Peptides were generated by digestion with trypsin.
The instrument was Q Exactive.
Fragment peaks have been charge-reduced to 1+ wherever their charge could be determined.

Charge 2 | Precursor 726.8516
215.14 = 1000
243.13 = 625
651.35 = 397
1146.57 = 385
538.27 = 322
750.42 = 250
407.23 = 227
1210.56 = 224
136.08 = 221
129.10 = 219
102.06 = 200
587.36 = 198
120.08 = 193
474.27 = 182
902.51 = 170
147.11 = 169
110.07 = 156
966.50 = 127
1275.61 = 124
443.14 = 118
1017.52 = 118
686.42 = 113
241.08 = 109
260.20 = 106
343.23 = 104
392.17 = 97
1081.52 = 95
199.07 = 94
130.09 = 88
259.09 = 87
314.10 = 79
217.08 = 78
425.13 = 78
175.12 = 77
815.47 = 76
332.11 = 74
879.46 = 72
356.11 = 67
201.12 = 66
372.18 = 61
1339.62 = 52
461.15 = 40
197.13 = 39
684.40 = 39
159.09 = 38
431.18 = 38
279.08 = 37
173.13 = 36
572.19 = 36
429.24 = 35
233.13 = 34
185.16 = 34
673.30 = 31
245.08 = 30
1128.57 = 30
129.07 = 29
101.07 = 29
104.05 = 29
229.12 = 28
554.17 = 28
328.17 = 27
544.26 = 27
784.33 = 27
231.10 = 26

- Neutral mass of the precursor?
  1451.689 Da, where the mass equals 2 times (m/z − 1.00728).

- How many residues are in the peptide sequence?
  12 residues.

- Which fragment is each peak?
  E immonium = 102.06 | M immonium = 104.05 | y1-H2O = 129.10 | y1-NH3 = 130.09 | y1 = 147.11 | SE-H2O internal = 199.07 | EV-CO internal = 201.12 | a2 = 215.14 | SE internal = 217.08 | EV internal = 229.12 | EE-CO internal = 231.10 | EE-H2O internal = 241.08 | b2 = 243.13 | ED internal = 245.08 | EE internal = 259.09 | y2 = 260.20 | MM(+15.99) internal = 279.08 | EDS-H2O internal = 314.10 | EDS internal = 332.11 | y3-CH4SO = 343.23 | b3 = 372.18 | LMM(+15.99) internal = 392.17 | y3 = 407.23 | DSEV internal = 431.18 | EEDS internal = 461.15 | y4-CH4SO = 474.27 | y4 = 538.27 | y5-CH4SO = 587.36 | y5 = 651.35 | y6-CH4SO = 686.42 | y6 = 750.42 | b7-H2O = 784.33 | y7-CH4SO = 815.47 | y7 = 879.46 | y8 = 966.50 | y9 = 1081.52 | y10-CH4SO = 1146.57 | y10 = 1210.56 | y11-CH4SO = 1275.61 | y11 = 1339.62

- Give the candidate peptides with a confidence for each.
  IEEDSEVLMM(+15.99)IK
Est. probability: 95%

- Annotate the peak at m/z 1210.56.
  The signal at m/z 1210.56 is annotated y10: the last 10 residues (EDSEVLMMIK), charge 1+.

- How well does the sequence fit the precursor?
  Theory gives m/z 726.8517; the error is then -0.1 ppm.

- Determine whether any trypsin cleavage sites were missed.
  No missed cleavages.